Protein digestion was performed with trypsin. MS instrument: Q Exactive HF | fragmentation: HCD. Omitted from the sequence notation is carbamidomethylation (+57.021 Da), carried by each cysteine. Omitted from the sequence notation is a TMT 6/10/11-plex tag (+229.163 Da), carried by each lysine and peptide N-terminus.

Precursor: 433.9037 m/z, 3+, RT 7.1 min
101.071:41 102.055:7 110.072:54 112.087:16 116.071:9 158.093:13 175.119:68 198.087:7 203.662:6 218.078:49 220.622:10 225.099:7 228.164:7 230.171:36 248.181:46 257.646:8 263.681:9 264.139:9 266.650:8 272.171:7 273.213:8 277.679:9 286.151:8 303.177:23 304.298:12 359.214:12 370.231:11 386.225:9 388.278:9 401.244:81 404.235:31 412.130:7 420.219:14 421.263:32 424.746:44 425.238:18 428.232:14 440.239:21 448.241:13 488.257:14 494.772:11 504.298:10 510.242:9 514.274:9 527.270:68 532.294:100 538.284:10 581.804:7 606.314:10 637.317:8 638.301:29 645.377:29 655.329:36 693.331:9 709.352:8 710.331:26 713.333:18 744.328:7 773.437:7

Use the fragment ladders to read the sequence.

The 3+ precursor at m/z 433.9037 corresponds to a neutral mass of 1298.689 Da.

y ions: C-terminus first, starting mass water plus a proton (19.018):
y1 175.119: +156.101 = R
y2 303.177: +128.058 = Q
y3 440.239: +137.062 = H
y4 527.270: +87.031 = S
y5 655.329: +128.059 = Q
Remaining mass between the last y ion and MH+: 644.37 = an unassigned stretch

In the b series, reading runs from the N-terminus and begins at a proton (1.007):
b2 404.235: +403.228 = a gap consistent with S + S, after taking off the terminal +229.16
b3 532.294: +128.059 = Q
b4 645.377: +113.083 = L/I
b5 773.437: +128.060 = Q

That gives (403.228 Da)QLQSHQR; these steps do not settle the rest. Leu and Ile weigh the same, so both are written L.

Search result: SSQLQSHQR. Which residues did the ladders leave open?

Gap 403.228 -> [+229.1629]-SS (403.227)
The peptide's calculated mass is 1298.689 Da.

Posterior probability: 99%
What each peak is: 175.119 (y(1)+), 303.177 (y(2)+), 440.239 (y(3)+), 220.622 (y(3)++), 527.270 (y(4)+), 264.139 (y(4)++), 655.329 (y(5)+), 404.235 (b(2)+), 532.294 (b(3)+), 645.377 (b(4)+), 773.437 (b(5)+), 158.093 (y(1)-NH3+), 286.151 (y(2)-NH3+), 510.242 (y(4)-NH3+), 637.317 (y(5)-H2O+), 638.301 (y(5)-NH3+), 386.225 (b(2)-H2O+), 504.298 (a(3)+), 428.232 (precursor-NH3+++), 225.099 (int. SH), 101.071 (imm. Q), 110.072 (imm. H), 112.087 (imm. R-NH3), 230.171 (tag ion)